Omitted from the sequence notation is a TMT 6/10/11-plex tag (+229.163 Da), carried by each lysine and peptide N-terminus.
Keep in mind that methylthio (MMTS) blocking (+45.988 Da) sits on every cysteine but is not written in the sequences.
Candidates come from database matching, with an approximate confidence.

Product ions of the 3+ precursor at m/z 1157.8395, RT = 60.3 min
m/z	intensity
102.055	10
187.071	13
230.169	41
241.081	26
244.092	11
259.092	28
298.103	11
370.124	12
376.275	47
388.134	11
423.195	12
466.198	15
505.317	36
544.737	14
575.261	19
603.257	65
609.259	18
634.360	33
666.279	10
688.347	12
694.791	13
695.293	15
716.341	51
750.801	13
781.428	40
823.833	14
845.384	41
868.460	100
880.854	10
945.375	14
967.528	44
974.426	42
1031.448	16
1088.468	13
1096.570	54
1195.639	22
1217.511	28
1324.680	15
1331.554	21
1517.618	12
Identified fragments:
  376.28 y1
  505.32 y2
  634.36 y3
  781.43 y4
  868.46 y5
  967.53 y6
  1096.57 y7
  1195.64 y8
  1324.68 y9
  466.20 b2
  603.26 b3
  716.34 b4
  845.38 b5
  423.20 b5^2
  974.43 b6
  1031.45 b7
  1088.47 b8
  544.74 b8^2
  1217.51 b9
  609.26 b9^2
  1331.55 b10
  666.28 b10^2
  694.79 b11^2
  1517.62 b12
  823.83 b13^2
  880.85 b15^2
  945.38 b16^2
  750.80 b12-NH3^2
  575.26 a3
  688.35 a4
  187.07 int EG
  241.08 int EE-H2O
  244.09 int EN
  259.09 int EE
  370.12 int EEE-H2O
  388.13 int EEE
  102.06 immonium E
  230.17 intact tag
  695.29 b11^2 isotope
Candidate: SCHLEEGGENGEEGGEEEEVEVSFEEK
Estimated probability: 0.99
Mods: only the fixed ones; Chemical formula: C137[13C]8H221N33[15N]2O59S2; Theoretical neutral mass: 3470.5019 Da; Protein match: Ryanodine receptor 1 (Ryr1, E9PZQ0); Location: 3733-3759; Taxon: Mus musculus; Measured neutral mass: 3470.497 Da; Order not fixed by the main ion series: S1-C2

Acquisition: The sample was prepared from Mus musculus. Sample details: strain: C57BL/6J; material: quadriceps muscle; extract: TiO2 phosphopeptide enrichment (acetyl-lysine flow-through); sex: female; mixed groups: young, aged, aged + Corylin, pooled reference. The digestion used trypsin. These spectra were measured on Orbitrap Fusion Lumos.